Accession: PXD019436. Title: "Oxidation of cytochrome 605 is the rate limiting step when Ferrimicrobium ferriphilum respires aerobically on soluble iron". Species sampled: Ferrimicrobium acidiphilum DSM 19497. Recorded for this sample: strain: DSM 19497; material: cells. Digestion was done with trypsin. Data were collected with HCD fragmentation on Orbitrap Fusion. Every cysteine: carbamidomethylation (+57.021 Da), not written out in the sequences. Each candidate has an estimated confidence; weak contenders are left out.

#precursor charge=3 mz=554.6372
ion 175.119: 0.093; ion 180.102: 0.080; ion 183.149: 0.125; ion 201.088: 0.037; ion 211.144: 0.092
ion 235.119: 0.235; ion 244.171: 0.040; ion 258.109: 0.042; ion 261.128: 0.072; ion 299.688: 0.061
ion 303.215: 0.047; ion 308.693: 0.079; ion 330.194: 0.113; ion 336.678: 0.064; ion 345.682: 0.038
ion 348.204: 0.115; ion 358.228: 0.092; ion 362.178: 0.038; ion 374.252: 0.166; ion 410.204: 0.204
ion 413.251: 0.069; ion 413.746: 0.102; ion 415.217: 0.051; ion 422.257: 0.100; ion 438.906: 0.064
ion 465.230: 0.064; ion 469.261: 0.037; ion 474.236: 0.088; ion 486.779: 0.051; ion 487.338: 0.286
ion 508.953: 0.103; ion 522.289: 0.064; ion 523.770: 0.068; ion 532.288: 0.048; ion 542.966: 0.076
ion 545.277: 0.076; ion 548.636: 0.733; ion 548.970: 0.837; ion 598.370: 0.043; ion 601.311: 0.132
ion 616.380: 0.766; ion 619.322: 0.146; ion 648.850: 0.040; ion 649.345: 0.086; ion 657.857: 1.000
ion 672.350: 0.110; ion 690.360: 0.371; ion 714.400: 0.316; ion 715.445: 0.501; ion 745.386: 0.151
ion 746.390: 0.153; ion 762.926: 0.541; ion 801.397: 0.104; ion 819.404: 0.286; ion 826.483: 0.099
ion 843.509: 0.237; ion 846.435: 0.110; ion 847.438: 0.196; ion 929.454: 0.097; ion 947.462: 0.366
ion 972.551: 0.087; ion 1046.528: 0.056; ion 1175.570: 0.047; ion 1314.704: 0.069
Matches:
- HPLPSSAEQVELAKR: 0.99
Calculated mass: 1660.8897 Da; Bonds covered: 13 of 14; Protein match: RNA polymerase sigma factor SigA (sigA, A0A0D8FTL8); Residues: 48-62; Protein's organism: Ferrimicrobium acidiphilum; Stretches of unproven order: P4-S5
Peak identities:
ion 175.119: 0.093 [y1]; ion 180.102: 0.080 [?]; ion 183.149: 0.125 [int(PL-28)]; ion 201.088: 0.037 [int(AE)]; ion 211.144: 0.092 [int(PL)]
ion 235.119: 0.235 [b2]; ion 244.171: 0.040 [y4^2]; ion 258.109: 0.042 [int(EQ)]; ion 261.128: 0.072 [?]; ion 299.688: 0.061 [y5-18^2]
ion 303.215: 0.047 [y2]; ion 308.693: 0.079 [y5^2]; ion 330.194: 0.113 [b3-18]; ion 336.678: 0.064 [b7-18^2]; ion 345.682: 0.038 [b7^2]
ion 348.204: 0.115 [b3]; ion 358.228: 0.092 [y6^2]; ion 362.178: 0.038 [?]; ion 374.252: 0.166 [y3]; ion 410.204: 0.204 [b8^2]
ion 413.251: 0.069 [y7-18^2]; ion 413.746: 0.102 [y7-17^2]; ion 415.217: 0.051 [?]; ion 422.257: 0.100 [y7^2]; ion 438.906: 0.064 [y12^3]
ion 465.230: 0.064 [b9-18^2]; ion 469.261: 0.037 [?]; ion 474.236: 0.088 [b9^2]; ion 486.779: 0.051 [y8^2]; ion 487.338: 0.286 [y4]
ion 508.953: 0.103 [y14^3]; ion 522.289: 0.064 [?]; ion 523.770: 0.068 [b10^2]; ion 532.288: 0.048 [b5]; ion 542.966: 0.076 [?]
ion 545.277: 0.076 [?]; ion 548.636: 0.733 [precursor-18^3]; ion 548.970: 0.837 [precursor-17^3]; ion 598.370: 0.043 [y5-18]; ion 601.311: 0.132 [b6-18]
ion 616.380: 0.766 [y5]; ion 619.322: 0.146 [b6]; ion 648.850: 0.040 [y12-18^2]; ion 649.345: 0.086 [y12-17^2]; ion 657.857: 1.000 [y12^2]
ion 672.350: 0.110 [b7-18]; ion 690.360: 0.371 [b7]; ion 714.400: 0.316 [y13^2]; ion 715.445: 0.501 [y6]; ion 745.386: 0.151 [?]
ion 746.390: 0.153 [?]; ion 762.926: 0.541 [y14^2]; ion 801.397: 0.104 [b8-18]; ion 819.404: 0.286 [b8]; ion 826.483: 0.099 [y7-17]
ion 843.509: 0.237 [y7]; ion 846.435: 0.110 [?]; ion 847.438: 0.196 [?]; ion 929.454: 0.097 [b9-18]; ion 947.462: 0.366 [b9]
ion 972.551: 0.087 [y8]; ion 1046.528: 0.056 [b10]; ion 1175.570: 0.047 [b11]; ion 1314.704: 0.069 [y12]